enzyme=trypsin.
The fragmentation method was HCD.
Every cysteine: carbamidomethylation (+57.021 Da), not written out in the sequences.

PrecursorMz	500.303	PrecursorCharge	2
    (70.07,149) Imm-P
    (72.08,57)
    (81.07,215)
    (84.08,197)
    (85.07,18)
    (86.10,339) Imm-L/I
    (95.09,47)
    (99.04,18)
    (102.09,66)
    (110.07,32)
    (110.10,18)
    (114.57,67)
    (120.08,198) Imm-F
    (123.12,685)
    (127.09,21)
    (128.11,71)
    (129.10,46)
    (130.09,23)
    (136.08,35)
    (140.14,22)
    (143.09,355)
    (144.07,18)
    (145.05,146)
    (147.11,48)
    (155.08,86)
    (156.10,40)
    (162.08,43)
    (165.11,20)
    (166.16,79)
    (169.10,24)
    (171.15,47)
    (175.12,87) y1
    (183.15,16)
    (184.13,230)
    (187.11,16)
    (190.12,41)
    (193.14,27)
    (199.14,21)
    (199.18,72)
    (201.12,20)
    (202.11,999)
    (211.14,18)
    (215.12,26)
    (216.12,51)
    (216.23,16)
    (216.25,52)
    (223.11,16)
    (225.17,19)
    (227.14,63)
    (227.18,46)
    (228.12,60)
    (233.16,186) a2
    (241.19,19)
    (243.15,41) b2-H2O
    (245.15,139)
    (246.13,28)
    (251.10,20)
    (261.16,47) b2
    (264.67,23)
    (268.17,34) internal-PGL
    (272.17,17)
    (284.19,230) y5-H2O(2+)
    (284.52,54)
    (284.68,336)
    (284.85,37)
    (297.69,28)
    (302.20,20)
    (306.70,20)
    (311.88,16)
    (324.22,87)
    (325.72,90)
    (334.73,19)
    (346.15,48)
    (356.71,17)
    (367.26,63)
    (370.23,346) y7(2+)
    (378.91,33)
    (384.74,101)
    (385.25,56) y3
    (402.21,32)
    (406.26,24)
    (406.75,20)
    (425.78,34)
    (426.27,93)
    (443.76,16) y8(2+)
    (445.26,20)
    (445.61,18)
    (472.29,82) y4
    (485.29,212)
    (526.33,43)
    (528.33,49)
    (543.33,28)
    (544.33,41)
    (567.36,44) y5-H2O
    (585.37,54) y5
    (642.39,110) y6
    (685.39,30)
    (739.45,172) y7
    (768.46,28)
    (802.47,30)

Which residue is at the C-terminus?
R, arginine.

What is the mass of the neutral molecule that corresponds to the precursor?
998.591 Da, from (m/z − 1.00728) × 2.

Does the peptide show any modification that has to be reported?
No modification to report.

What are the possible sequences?
IFPGLSPLR
Conf.: 99%

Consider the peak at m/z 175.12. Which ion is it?
mz=175.12; ion=y1; description=the last residue (R), charge 1+

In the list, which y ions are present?
y1, y3, y4, y5, y6, y7 and y8.